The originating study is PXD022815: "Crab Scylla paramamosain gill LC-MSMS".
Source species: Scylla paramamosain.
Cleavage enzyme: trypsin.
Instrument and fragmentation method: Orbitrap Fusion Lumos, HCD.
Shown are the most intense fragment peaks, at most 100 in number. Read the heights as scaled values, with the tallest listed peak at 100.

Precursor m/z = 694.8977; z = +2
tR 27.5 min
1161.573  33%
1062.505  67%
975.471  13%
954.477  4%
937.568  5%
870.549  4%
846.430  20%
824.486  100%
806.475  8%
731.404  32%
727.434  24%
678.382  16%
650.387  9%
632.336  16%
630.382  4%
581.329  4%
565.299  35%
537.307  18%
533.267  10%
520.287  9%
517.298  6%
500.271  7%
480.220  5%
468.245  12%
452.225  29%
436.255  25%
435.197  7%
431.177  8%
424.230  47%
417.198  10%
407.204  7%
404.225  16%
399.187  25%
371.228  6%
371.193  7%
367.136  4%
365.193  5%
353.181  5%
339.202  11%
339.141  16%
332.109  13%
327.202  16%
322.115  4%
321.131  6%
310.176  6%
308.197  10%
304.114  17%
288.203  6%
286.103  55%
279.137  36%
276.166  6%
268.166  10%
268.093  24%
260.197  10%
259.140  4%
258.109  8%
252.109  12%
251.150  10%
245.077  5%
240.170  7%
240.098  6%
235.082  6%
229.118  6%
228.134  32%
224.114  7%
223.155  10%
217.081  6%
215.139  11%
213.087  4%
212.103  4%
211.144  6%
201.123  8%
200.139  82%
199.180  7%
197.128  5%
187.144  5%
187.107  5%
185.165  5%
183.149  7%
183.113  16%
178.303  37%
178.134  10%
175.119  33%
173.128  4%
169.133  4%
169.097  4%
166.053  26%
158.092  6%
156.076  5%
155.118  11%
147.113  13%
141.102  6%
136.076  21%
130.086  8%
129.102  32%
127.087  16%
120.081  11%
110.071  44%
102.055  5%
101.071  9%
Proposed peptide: ISNHLPPLQELK
Confidence: 99%
PTMs: none
Formula: C63H105N17O18
Mass error: -1.1 ppm
Share of listed intensity explained: 36%
Bond coverage: 8 of 11
Precursor neutral mass: 1387.781 Da
Peak annotations: 101.071 = immonium Q; 102.055 = immonium E; 110.071 = immonium H; 129.102 = y1-H2O; 130.086 = y1-NH3; 147.113 = y1; 173.128 = a2; 183.113 = b2-H2O; 201.123 = b2; 260.197 = y2; 308.197 = int LPP; 321.131 = int SNH-H2O; 339.141 = int SNH; 339.202 = int PLQ; 353.181 = int LQE-H2O; 365.193 = int NHL; 371.193 = int LQE; 371.228 = y3-H2O; 424.230 = a4; 435.197 = b4-NH3; 436.255 = int PPLQ; 452.225 = b4; 468.245 = int PLQE; 500.271 = y4-NH3; 517.298 = y4; 565.299 = int PPLQE; 581.329 = int PLQEL; 630.382 = y5; 678.382 = int PPLQEL; 727.434 = y6; 806.475 = y7-H2O; 824.486 = y7; 937.568 = y8